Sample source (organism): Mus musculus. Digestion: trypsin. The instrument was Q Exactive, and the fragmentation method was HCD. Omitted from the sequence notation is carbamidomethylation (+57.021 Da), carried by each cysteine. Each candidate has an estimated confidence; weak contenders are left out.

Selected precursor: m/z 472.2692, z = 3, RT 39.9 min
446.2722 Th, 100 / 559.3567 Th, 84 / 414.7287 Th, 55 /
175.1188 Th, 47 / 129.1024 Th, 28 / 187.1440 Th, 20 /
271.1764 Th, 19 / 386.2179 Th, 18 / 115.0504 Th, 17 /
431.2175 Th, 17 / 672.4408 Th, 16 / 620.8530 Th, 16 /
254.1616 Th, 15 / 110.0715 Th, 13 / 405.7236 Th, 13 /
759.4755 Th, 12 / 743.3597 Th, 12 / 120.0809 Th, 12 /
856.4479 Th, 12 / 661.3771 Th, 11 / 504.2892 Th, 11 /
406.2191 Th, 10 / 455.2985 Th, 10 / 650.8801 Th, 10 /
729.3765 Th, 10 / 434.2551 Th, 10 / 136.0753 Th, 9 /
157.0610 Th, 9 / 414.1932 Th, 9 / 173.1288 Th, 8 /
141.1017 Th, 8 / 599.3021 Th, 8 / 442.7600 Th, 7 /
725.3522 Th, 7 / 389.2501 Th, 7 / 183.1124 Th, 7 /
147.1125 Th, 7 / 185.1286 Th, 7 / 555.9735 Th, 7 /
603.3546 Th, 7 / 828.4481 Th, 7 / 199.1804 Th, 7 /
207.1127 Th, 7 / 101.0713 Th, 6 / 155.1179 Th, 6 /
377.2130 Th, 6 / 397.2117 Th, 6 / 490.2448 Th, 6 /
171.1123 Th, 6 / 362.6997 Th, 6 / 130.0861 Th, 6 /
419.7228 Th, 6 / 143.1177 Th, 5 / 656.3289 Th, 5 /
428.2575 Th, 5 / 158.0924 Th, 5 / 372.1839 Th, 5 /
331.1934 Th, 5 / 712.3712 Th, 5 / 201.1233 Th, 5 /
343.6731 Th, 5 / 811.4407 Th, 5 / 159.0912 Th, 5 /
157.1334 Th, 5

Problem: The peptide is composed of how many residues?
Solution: 11 residues in total.

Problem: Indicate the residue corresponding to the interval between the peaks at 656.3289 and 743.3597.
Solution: Here the gap is 87.0308, a match for serine (S) with its residue mass of 87.0320.

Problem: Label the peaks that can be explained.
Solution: 143.12 = int LG-CO, 158.09 = y1-NH3, 171.11 = int LG, 173.13 = int SL-CO, 175.12 = y1, 183.11 = int SL-H2O, 201.12 = int SL, 254.16 = b2, 271.18 = y2-NH3, 372.18 = b5 2+, 389.25 = y3, 414.19 = b3, 419.72 = b6-H2O 2+, 428.26 = y4-H2O, 446.27 = y4, 559.36 = y5, 620.85 = b10 2+, 656.33 = b4, 672.44 = y6, 725.35 = b5-H2O, 743.36 = b5, 759.48 = y7, 828.45 = a6, 856.45 = b6

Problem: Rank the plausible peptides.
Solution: RPCK(gg)SLLGTLR (confidence 0.99)

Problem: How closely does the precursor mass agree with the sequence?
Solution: -1.2 ppm, based on a calculated m/z of 472.2698.